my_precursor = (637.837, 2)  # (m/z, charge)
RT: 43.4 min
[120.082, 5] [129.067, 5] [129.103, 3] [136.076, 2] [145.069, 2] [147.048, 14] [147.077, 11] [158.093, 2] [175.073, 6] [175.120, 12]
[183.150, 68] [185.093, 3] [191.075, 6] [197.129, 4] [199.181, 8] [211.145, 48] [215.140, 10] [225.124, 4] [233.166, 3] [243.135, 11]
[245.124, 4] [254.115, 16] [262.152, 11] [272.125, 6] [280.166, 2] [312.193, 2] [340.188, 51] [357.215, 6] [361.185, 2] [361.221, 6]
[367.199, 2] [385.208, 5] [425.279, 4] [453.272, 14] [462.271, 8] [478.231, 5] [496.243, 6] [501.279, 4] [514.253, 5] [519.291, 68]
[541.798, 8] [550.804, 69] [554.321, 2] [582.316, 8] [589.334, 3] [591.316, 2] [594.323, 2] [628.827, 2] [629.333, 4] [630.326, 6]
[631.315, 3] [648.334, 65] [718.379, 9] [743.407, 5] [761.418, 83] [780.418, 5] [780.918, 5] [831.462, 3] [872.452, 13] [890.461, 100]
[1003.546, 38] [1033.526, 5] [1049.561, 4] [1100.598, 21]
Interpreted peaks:
  175.120 y1+
  262.152 y2+
  361.221 y3+
  462.271 y4+
  519.291 y5+
  648.334 y6+
  761.418 y7+
  890.461 y8+
  1003.546 y9+
  1100.598 y10+
  550.804 y10++
  594.323 y11++
  175.073 b2+
  272.125 b3+
  385.208 b4+
  514.253 b5+
  158.093 y1-NH3+
  245.124 y2-NH3+
  501.279 y5-H2O+
  630.326 y6-H2O+
  743.407 y7-H2O+
  872.452 y8-H2O+
  541.798 y10-H2O++
  254.115 b3-H2O+
  367.199 b4-H2O+
  496.243 b5-H2O+
  147.077 a2+
  357.215 a4+
  628.827 p-H2O++
  183.150 int PL-CO
  185.093 int SP
  211.145 int PL
  215.140 int LE-CO
  225.124 int LE-H2O
  243.135 int LE
  340.188 int PLE
  453.272 int PLEL
  582.316 int PLELE
Best candidate: SSPLELEGTVSR [99%]
Modifications: none
Formula: C53H91N15O21
Explained intensity: 88%
Organism: Homo sapiens
Residues the ladder does not order: none

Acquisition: Material from Homo sapiens was analysed. Fragmented by HCD.